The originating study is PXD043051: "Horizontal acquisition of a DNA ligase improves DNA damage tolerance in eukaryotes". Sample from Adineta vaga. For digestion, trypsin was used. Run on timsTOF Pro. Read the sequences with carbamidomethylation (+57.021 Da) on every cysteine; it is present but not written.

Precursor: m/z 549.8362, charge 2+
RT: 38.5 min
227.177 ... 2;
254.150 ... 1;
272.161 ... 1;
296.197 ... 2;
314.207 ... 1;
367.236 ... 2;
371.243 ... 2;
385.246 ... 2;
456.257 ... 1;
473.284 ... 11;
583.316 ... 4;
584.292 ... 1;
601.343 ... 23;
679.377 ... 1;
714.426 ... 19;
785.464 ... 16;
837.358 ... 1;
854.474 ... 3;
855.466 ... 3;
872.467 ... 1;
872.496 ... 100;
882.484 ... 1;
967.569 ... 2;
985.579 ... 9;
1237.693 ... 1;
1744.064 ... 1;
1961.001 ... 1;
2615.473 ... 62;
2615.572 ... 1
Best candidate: IISALQGQIR
Match confidence: likely, 75%
Neutral mass: 1097.658 Da
Annotated peaks: 473.284 = y4, 601.343 = y5, 714.426 = y6, 785.464 = y7, 872.496 = y8, 985.579 = y9, 227.177 = b2, 314.207 = b3, 385.246 = b4, 456.257 = y4-NH3, 855.466 = y8-NH3, 967.569 = y9-H2O, 296.197 = b3-H2O, 367.236 = b4-H2O, 254.150 = int(ISA-H2O), 272.161 = int(ISA)